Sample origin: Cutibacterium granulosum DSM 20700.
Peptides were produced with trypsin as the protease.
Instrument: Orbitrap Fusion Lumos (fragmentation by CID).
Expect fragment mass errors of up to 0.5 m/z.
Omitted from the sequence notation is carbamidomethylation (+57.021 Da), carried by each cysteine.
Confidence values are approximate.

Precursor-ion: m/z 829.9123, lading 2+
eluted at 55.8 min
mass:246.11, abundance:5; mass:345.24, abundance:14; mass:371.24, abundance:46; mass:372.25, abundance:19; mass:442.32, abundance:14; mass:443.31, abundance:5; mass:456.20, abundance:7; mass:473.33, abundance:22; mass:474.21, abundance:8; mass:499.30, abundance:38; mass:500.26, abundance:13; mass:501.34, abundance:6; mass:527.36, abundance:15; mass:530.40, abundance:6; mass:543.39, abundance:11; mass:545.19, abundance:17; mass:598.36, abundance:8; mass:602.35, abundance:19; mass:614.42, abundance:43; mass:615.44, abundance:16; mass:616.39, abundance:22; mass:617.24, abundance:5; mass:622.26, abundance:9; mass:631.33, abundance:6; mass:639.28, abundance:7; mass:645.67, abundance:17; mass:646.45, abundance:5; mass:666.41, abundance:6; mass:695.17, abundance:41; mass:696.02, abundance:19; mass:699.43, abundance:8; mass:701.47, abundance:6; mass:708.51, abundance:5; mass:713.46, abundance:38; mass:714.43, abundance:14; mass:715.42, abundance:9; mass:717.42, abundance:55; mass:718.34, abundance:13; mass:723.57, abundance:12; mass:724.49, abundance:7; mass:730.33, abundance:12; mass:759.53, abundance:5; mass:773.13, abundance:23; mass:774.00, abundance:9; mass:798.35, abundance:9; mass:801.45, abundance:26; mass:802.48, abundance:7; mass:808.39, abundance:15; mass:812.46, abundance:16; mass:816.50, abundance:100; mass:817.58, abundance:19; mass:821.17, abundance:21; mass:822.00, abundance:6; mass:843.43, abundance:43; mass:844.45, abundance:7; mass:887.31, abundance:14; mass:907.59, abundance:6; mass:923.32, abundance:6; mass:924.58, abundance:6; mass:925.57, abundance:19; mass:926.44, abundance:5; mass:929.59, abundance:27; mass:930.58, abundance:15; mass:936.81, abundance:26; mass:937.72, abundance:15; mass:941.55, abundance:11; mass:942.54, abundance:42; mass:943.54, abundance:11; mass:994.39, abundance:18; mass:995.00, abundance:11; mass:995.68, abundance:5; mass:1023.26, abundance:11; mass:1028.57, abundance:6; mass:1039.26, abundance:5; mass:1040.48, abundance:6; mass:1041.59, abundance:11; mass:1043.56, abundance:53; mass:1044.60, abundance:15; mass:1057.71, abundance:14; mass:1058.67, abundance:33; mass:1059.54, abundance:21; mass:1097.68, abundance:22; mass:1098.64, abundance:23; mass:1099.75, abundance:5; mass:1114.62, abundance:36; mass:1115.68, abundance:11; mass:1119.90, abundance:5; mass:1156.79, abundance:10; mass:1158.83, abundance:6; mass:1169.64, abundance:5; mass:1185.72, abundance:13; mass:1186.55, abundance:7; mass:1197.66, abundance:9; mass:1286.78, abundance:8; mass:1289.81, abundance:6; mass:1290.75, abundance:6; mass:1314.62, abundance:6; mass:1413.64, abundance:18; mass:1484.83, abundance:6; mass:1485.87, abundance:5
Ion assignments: 246.11 is y2, 473.33 is y4, 602.35 is y5, 717.42 is y6, 816.50 is y7, 929.59 is y8, 1043.56 is y9, 1114.62 is y10, 1185.72 is y11, 1286.78 is y12, 474.21 is b4, 545.19 is b5, 616.39 is b6, 730.33 is b7, 843.43 is b8, 942.54 is b9, 1186.55 is b11, 1314.62 is b12, 1413.64 is b13, 1484.83 is b14, 699.43 is y6-H2O, 456.20 is b4-H2O, 527.36 is b5-H2O, 598.36 is b6-H2O, 924.58 is b9-H2O, 925.57 is b9-NH3, 1040.48 is b10-NH3, 1169.64 is b11-NH3, 345.24 is y3 or a3, 821.17 is prec-H2O++, 617.24 is b6 M+1, 718.34 is y6 M+1, 817.58 is y7 M+1, 844.45 is b8 M+1, 926.44 is b9-NH3 M+1, 930.58 is y8 M+1, 943.54 is b9 M+1, 1044.60 is y9 M+1, 1115.68 is y10 M+1, 1485.87 is b14 M+1
Interpretation: ADWTAANIVDEQVAR - 0.99
Modified residues: none
Chemical formula: C71H111N21O25
Theoretical neutral mass: 1657.8060 Da
Cleavages seen: 12 of 14
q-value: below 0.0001
Protein: GMP synthase [glutamine-hydrolyzing] (guaA, U1GDI8)
Species: Cutibacterium granulosum
Observed mass: 1657.810 Da
Order not shown by the fragments: A1-W3